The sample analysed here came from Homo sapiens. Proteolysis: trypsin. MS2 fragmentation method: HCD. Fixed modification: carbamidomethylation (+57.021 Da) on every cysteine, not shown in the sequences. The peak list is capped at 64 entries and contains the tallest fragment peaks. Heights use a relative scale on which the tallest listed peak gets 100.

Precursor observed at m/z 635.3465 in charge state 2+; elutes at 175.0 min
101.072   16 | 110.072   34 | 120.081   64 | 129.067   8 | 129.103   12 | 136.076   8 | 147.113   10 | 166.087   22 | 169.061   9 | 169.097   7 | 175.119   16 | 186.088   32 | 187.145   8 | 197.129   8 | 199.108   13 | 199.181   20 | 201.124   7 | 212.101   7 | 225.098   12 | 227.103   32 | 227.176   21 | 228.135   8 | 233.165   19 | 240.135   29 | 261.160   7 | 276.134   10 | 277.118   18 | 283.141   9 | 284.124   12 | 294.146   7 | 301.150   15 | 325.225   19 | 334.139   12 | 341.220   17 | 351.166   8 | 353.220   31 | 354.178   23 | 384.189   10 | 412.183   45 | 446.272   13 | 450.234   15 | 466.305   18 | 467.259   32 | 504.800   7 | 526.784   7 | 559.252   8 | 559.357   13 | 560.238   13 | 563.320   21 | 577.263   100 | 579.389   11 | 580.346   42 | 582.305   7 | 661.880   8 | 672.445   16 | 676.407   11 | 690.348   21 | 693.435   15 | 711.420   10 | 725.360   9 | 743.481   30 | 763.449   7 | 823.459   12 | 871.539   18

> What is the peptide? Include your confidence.
ILNPAAIPEGQF 99%

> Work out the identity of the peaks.
y1 166.087 | y2 294.146 | y3 351.166 | y5 577.263 | y6 690.348 | b2 227.176 | b3 341.220 | b6 580.346 | b7 693.435 | y2-H2O 276.134 | y2-NH3 277.118 | y3-NH3 334.139 | y5-H2O 559.252 | y5-NH3 560.238 | b6-NH3 563.320 | b7-NH3 676.407 | a2 199.181 | internal-PAA 240.135 | internal-NPA 283.141 | internal-PEG 284.124 | internal-PAAI 353.220 | internal-NPAA 354.178 | internal-PEGQ 412.183 | imm Q 101.072 | imm F 120.081

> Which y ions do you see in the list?
y1, y2, y3, y5 and y6.

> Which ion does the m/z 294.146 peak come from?
The peak at m/z 294.146 comes from y2, that is, the last 2 residues (QF), charge 1+.